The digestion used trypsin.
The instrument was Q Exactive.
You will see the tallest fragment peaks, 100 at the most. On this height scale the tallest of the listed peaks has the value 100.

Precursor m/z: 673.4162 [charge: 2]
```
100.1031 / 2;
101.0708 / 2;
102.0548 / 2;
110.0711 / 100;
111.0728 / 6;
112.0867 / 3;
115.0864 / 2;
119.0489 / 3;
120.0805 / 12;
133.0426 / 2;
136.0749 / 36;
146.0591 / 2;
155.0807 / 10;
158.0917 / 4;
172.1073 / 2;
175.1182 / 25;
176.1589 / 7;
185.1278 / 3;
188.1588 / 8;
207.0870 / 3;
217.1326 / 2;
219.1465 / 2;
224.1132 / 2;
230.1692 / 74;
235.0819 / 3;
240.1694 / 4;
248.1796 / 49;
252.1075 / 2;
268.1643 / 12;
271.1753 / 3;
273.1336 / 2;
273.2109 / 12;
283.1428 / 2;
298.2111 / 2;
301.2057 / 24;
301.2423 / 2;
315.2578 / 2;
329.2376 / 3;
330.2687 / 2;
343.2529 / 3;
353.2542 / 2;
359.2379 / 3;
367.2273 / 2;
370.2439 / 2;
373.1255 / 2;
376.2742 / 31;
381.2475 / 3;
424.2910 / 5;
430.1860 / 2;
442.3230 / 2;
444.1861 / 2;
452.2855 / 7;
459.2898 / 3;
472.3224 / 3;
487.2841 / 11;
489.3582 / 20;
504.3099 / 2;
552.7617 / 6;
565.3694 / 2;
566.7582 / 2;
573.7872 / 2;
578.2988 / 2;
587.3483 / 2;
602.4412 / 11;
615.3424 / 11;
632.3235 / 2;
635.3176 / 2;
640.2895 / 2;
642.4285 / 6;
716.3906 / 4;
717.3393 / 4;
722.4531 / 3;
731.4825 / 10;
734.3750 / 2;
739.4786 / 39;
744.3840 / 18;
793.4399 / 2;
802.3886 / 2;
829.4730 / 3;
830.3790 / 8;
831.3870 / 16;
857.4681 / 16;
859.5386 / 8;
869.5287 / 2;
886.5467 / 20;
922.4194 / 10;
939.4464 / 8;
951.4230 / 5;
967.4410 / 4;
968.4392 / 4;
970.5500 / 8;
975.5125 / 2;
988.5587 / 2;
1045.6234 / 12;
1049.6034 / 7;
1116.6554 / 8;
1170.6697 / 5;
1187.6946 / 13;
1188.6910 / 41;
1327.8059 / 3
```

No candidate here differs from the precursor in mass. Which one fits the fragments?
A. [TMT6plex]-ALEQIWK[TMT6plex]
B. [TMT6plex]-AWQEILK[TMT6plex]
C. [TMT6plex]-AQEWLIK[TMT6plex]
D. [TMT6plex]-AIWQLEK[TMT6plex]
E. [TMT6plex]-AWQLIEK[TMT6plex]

[TMT6plex]-AWQEILK[TMT6plex], labeled B.

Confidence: confident, 99%
Marked peaks: 101.0708: imm. Q, 102.0548: imm. E, 230.1692: tag ion, 273.2109: a1, 301.2057: b1, 376.2742: y1, 444.1861: int WQE, 459.2898: a2, 487.2841: b2, 489.3582: y2, 587.3483: a3, 602.4412: y3, 615.3424: b3, 716.3906: a4, 731.4825: y4, 744.3840: b4, 829.4730: a5, 857.4681: b5, 859.5386: y5, 970.5500: b6, 1045.6234: y6